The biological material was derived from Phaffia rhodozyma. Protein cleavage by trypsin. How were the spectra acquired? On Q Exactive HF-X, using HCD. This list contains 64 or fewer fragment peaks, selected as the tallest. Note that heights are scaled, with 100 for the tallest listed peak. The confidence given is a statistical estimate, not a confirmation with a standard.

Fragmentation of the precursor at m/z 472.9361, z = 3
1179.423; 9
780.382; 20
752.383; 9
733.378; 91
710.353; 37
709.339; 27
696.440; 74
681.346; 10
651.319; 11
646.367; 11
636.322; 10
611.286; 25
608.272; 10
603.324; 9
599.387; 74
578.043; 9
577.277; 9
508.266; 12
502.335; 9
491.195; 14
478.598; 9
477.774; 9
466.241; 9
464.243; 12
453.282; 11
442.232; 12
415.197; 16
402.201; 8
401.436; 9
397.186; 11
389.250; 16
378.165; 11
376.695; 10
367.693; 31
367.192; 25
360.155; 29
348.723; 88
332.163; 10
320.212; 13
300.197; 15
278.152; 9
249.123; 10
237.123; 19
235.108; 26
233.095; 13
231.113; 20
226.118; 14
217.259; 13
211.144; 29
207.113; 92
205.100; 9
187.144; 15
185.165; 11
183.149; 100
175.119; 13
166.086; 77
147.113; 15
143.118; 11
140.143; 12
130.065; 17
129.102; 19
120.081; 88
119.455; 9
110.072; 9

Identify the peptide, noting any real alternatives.
* EFTMVLPPLK(+114.04)K - 0.99

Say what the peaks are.
m/z 147.11: y1
m/z 389.25: y2
m/z 502.34: y3
m/z 599.39: y4
m/z 300.20: y4^2+
m/z 696.44: y5
m/z 348.72: y5^2+
m/z 378.17: b3
m/z 608.27: b5
m/z 129.10: y1-18
m/z 360.16: b3-18
m/z 491.20: b4-18
m/z 249.12: a2
m/z 332.16: TMV internal
m/z 453.28: PLK(+114.04) internal
m/z 120.08: immonium F

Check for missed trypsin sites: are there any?
Missed sites: 0.